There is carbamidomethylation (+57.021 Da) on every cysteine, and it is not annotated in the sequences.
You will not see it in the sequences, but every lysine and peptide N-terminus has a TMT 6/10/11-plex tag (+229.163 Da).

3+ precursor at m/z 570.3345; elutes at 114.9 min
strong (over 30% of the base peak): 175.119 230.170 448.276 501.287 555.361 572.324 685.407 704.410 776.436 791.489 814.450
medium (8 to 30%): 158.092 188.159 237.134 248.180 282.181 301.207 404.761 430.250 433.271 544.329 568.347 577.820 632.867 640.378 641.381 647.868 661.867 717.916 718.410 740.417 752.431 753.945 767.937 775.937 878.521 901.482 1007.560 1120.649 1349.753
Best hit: AEAALESPRPALVR
Match confidence: 99%
Other possibilities: -
Calculated mass: 1707.9835 Da; Cleavages seen: 11 of 13; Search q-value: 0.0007; Specificity: one end was not made by the enzyme
What each peak is: 158.092 y1-NH3, 175.119 y1, 230.170 whole tag, 282.181 internal PAL, 301.207 b1, 404.761 y7++, 430.250 b2, 448.276 y8++, 501.287 b3, 544.329 a4, 555.361 y5, 572.324 b4, 577.820 b9++, 640.378 y12++, 661.867 b11++, 685.407 b5, 718.410 b12++, 767.937 b13++, 791.489 y7-NH3, 814.450 b6, 878.521 y8-NH3, 901.482 b7, 1007.560 y9-NH3, 1120.649 y10-NH3

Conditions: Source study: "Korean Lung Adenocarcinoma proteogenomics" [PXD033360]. The biological material was derived from Homo sapiens. The sample: material: lung tissue; clinical group: never-smoker lung adenocarcinoma without EGFR or ALK alteration; extract: tryptic peptides, high-pH reversed-phase fraction, global proteome; fraction: 7. The digesting enzyme was trypsin. MS2 spectra: HCD, acquired on Q Exactive.